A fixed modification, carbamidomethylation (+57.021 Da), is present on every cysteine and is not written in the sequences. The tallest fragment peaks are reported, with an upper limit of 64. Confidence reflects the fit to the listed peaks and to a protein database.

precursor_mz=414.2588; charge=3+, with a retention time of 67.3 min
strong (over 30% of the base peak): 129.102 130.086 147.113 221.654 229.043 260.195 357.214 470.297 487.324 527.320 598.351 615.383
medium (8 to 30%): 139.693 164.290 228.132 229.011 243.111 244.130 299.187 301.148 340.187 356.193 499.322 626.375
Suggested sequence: KDLIGVQNLLK [0.99]
Modified residues: none; Elemental formula: C56H101N15O16; Monoisotopic mass: 1239.7551 Da; Source protein: Spectrin alpha chain, non-erythrocytic 1 (SPTAN1, Q13813); Species: Homo sapiens; Order not fixed by the main ion series: K1-D2, N8-L9
Interpreted peaks: b5 527.320, y5-NH3 598.351, y1-H2O 129.102, y5 615.383, b3 357.214, y1 147.113, y4 487.324, y2 260.195, b4 470.297, y1-NH3 130.086, QN internal 243.111, b2 244.130, b3-NH3 340.187, QNL internal 356.193, VQ internal 228.132, y9++ 499.322

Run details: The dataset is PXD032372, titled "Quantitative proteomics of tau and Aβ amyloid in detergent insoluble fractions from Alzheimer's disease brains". The material is from Homo sapiens. The sample: material: frontal cortex; clinical group: Alzheimer's disease. The protease used was Lys-N. MS2 spectra: HCD, acquired on Orbitrap Eclipse.